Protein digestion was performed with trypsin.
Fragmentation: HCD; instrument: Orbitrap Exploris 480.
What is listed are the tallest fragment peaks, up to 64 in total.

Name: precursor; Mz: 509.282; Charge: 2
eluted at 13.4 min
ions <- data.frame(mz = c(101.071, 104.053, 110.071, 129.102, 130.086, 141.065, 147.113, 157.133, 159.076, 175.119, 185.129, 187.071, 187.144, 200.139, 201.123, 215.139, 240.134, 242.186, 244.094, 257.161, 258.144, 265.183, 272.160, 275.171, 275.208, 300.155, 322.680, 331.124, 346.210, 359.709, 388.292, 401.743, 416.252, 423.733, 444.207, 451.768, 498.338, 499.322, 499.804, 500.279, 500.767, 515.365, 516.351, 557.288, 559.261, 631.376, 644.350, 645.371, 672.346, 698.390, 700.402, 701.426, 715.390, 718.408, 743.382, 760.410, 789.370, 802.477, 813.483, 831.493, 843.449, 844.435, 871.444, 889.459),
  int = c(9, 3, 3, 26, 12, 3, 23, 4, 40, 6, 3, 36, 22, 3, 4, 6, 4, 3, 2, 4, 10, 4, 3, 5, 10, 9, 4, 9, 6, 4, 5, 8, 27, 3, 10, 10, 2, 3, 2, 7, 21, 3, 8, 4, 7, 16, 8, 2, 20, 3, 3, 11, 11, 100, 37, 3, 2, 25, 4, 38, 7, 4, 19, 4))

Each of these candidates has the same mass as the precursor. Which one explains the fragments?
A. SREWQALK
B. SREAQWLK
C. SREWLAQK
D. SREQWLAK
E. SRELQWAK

SREWLAQK (C). Matched fragment ions of the b and y series: 4 for A, 3 for B, 8 for C, 3 for D and 3 for E.

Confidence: good
Fragment matches:
147.11,y1 +K
275.17,y2 +Q
346.21,y3 +A
645.37,y5 +WL
559.26,b4
672.35,b5 +L
743.38,b6 +A
871.44,b7 +Q
129.10,y1-H2O
130.09,y1-NH3
257.16,y2-H2O
258.14,y2-NH3
644.35,a5
715.39,a6
843.45,a7
500.77,precursor-NH3++
101.07,imm Q